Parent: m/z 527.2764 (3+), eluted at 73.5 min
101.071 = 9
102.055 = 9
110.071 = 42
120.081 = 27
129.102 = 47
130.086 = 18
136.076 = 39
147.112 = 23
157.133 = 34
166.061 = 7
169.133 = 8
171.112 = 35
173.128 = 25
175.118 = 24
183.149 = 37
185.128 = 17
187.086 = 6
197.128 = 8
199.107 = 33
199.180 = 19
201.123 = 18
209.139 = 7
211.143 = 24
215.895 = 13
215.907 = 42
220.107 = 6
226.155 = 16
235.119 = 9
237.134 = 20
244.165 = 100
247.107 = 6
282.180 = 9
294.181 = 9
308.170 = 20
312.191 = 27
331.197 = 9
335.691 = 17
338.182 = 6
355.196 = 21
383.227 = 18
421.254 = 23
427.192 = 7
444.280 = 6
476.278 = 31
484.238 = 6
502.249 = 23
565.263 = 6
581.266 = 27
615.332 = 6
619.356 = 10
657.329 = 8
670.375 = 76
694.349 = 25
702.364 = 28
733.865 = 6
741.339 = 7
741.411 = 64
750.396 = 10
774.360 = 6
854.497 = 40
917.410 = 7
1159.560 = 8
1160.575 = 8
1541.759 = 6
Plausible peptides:
  LAVHPTMQSIEEPK (confident, 99%)
Mods: none
Formula: C69H114N18O22S
Error: -0.1 ppm
Explained intensity: 36%
Backbone bonds with an ion: 10 of 13
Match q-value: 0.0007
Precursor neutral mass: 1578.807 Da
Order not fixed by the main ion series: V3-H4, P5-T6
Fragment matches: 244.165 y2; 129.102 y1-H2O; 110.071 imm H; 157.133 a2; 702.364 y6; 502.249 y4; 147.112 y1; 421.254 b4; 355.196 y3-H2O; 308.170 y5++; 130.086 y1-NH3; 185.128 b2; 226.155 y2-H2O; 750.396 b7; 619.356 b6; 101.071 imm Q; 102.055 imm E; 1159.560 y10; 615.332 y5; 733.865 y13++; 484.238 y4-H2O

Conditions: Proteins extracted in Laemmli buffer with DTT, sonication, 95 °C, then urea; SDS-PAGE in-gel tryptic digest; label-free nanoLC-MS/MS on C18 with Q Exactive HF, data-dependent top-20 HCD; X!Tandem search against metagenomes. Cleavage enzyme: trypsin.